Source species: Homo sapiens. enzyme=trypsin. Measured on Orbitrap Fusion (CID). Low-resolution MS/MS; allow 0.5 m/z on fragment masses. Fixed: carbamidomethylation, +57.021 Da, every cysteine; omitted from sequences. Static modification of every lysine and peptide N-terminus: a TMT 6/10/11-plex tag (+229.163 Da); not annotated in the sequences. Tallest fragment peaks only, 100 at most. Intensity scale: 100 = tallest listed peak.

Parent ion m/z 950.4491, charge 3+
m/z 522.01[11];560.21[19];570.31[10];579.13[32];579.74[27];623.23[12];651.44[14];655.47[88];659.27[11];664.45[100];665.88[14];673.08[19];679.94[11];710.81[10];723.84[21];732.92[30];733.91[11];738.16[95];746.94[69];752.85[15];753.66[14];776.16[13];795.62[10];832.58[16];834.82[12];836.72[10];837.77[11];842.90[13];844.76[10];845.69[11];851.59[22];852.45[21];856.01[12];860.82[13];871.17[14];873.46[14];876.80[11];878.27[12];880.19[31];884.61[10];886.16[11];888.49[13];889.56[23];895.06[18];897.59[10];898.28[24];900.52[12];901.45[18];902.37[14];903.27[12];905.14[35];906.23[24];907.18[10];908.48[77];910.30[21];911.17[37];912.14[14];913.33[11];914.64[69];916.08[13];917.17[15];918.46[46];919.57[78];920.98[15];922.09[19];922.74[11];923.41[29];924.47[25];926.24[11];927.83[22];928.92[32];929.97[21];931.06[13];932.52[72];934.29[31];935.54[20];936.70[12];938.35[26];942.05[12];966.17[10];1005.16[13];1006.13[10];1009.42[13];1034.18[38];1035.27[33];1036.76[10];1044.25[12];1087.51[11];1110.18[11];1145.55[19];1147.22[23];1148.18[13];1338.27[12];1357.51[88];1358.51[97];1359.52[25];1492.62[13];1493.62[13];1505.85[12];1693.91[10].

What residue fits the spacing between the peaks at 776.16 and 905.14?
The spacing comes out at 128.98. That corresponds to glutamate (E), residue mass 129.04.

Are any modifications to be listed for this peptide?
No reportable modification.

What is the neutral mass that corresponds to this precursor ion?
2848.325 Da, calculated as (m/z − 1.00728) × 3.

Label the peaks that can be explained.
919.57: y8+ | 1034.18: y9+ | 1147.22: y10+ | 1357.51: y12+ | 752.85: y13++ | 1145.55: y20++ | 560.21: b3+ | 776.16: b5+ | 905.14: b6+ | 579.13: b8++ | 673.08: b10++ | 1492.62: b11+ | 746.94: b11++ | 908.48: b14++ | 1009.42: b16++ | 1338.27: b22++ | 906.23: b6+ isotope | 1148.18: y10+ isotope | 1493.62: b11+ isotope

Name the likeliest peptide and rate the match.
SQDSEEHDSTFPLIDSSSQNQIR
P(correct): 99%
Runners-up: none

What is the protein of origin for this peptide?
Putative RNA polymerase II subunit B1 CTD phosphatase RPAP2 (RPAP2, Q8IXW5), residues 480 to 502.

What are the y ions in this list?
y8, y9, y10, y12, y13 and y20.

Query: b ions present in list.
b3, b5, b6, b8, b10, b11, b14, b16 and b22.